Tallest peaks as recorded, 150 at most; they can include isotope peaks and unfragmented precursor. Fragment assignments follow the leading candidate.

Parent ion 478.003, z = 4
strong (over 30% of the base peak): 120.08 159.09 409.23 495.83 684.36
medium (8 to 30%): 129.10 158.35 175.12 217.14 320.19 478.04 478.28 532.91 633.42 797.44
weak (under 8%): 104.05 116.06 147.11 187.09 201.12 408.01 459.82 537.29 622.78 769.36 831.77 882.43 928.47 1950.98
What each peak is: 175.12 [y1 +R] | 409.23 [y3 +PH] | 537.29 [y4 +Q] | 684.36 [y5 +F] | 797.44 [y6 +L] | 928.47 [y7 +M] | 769.36 [b7] | 104.05 [imm. M] | 120.08 [imm. F] | 159.09 [imm. W]
Peptide call: AGWPDKNLVMLFQPHR [almost certain]
Formula: C88H133N25O21S | Matched intensity: 59% | Bond coverage: 7 of 15 | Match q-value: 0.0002 | Protein's organism: Escherichia coli | Order taken from the database: A1-N7, L8-V9, P14-H15

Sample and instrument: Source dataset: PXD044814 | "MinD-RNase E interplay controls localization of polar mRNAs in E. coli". Sample: Escherichia coli. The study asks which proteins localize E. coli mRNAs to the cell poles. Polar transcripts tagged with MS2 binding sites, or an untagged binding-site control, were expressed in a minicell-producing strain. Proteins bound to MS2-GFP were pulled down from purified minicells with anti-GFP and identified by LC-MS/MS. Peptides were generated by digestion with trypsin. The data come from Q Exactive Plus. Note that fragments of known charge are reported as if singly charged.